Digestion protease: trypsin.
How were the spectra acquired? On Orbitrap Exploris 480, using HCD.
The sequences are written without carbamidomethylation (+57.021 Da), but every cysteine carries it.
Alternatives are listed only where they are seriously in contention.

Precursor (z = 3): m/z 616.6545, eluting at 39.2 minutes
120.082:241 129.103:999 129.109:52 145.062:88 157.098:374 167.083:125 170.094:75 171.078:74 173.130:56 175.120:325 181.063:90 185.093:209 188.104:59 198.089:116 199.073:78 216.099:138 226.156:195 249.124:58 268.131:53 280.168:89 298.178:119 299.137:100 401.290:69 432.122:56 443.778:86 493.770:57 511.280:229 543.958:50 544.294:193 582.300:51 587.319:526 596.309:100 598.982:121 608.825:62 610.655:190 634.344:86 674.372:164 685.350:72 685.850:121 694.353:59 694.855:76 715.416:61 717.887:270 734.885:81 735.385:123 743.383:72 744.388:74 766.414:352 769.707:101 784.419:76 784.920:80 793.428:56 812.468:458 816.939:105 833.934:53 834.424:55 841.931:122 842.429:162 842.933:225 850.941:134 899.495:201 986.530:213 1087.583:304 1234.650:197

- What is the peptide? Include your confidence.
  QSTPSIFTSSPKPSLDR
Confidence in the match: confident

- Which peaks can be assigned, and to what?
  - 120.082: Imm-F
- 157.098: int PS-CO
- 167.083: int PS-H2O
- 175.120: y1
- 185.093: int PS
- 188.104: a2
- 198.089: b2-H2O
- 199.073: b2-NH3
- 216.099: b2
- 226.156: int PK
- 249.124: int FT
- 280.168: int PSI-H2O
- 298.178: int PSI
- 299.137: b3-H2O
- 493.770: y9++
- 511.280: y14+++
- 544.294: y10++
- 587.319: y5
- 596.309: b6-H2O
- 608.825: y11-H2O++
- 610.655: precursor-H2O+++
- 674.372: y12++
- 715.416: y6
- 717.887: y13++
- 743.383: b7-H2O
- 766.414: y14++
- 812.468: y7
- 816.939: y15++
- 899.495: y8
- 986.530: y9
- 1087.583: y10
- 1234.650: y11